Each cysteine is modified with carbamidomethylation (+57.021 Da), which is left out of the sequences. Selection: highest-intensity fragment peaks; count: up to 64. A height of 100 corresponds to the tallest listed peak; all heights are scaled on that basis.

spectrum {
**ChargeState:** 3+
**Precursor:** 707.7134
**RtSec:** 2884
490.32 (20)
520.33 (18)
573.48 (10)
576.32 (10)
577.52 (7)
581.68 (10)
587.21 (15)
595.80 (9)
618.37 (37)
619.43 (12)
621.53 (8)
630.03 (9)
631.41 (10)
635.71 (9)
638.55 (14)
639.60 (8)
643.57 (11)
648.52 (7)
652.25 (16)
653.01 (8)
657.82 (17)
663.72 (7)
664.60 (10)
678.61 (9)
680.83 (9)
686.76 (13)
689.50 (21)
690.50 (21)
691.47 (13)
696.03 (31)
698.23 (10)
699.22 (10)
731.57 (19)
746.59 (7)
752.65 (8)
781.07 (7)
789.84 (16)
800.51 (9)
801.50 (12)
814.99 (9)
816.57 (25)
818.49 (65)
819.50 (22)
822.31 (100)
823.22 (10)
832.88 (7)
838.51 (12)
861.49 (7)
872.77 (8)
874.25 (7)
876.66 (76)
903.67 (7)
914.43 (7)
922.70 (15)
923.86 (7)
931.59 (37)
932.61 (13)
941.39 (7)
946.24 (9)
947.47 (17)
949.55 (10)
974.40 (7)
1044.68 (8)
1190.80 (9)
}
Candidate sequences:
1. YNKEGVGDTLLISLQDVTR - 99%
Modifications: none; Intensity explained: 37%; Bond coverage: 9 of 18; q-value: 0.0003; Neutral mass: 2120.118 Da; Termini: one end was not made by the enzyme
Annotation:
ion	m/z
y4	490.32
b11++	595.80
y5	618.37
y5 13C	619.43
y11++	630.03
b12-H2O++	643.57
b13++	696.03
y6	731.57
b14++	752.65
y7-H2O	800.51
y7-NH3	801.50
b15++	816.57
y7	818.49
y7 13C	819.50
b16++	874.25
y17++	922.70
y8	931.59
y8 13C	932.61
y9	1044.68

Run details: The sample was taken from Bacillus subtilis subsp. subtilis str. 168. Sample conditions: strain: 168 trp+; material: cells (intracellular proteins); extract: Arg-C digest; method: LTQ Orbitrap Elite, CID. Fragmented by CID. Fragment masses are of low resolution, good to about 0.5 m/z.